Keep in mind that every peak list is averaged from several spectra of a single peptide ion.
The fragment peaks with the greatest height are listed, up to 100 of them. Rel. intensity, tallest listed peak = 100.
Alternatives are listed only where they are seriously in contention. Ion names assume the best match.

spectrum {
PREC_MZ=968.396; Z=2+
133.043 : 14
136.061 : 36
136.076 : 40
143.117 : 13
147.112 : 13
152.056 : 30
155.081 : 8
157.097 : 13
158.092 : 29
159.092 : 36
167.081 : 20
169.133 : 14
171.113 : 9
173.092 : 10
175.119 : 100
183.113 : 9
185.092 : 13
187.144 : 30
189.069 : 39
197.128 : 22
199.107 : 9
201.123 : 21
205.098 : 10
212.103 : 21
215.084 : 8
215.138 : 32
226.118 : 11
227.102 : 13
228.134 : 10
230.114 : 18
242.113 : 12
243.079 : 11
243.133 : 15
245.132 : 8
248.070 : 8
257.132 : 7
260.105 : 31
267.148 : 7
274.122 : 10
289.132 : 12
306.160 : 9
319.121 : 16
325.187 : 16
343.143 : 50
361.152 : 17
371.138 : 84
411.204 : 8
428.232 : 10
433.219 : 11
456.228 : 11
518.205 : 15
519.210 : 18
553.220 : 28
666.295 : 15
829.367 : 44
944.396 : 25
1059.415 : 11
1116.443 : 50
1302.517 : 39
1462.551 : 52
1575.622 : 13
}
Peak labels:
175.119	y1 +R
306.160	y2 +M
553.220	y4 +SC(+57.02)
666.295	y5 +I
829.367	y6 +Y
944.396	y7 +D
1059.415	y8 +D
1116.443	y9 +G
1302.517	y10 +W
1462.551	y11 +C(+57.02)
1575.622	y12 +I
189.069	b2 +MG
260.105	b3 +A
361.152	b4 +T
158.092	y1-NH3
289.132	y2-NH3
343.143	b4-H2O
456.228	b5-H2O
155.081	int(AT-H2O)
173.092	int(AT)
183.113	int(IS-H2O)
187.144	int(TI-CO)
197.128	int(TI-H2O)
201.123	int(IS)
212.103	int(GAT-H2O)
215.138	int(TI)
230.114	int(GAT)
248.070	int(SC(+57.02))
274.122	int(IC(+57.02))
133.043	imm. C(cam)
136.076	imm. Y
159.092	imm. W
Likeliest peptide: MGATIC(+57.02)WGDDYISC(+57.02)MR - high
Mods: carbamidomethylation on C6 and carbamidomethylation on C14 | Calculated monoisotopic mass: 1934.7783 Da | Matched intensity: 65% | Bonds covered: 13 of 15 | Stretches of unproven order: M1-G2, S13-C14

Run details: The sample analysed here came from Escherichia coli. Frag. method: HCD.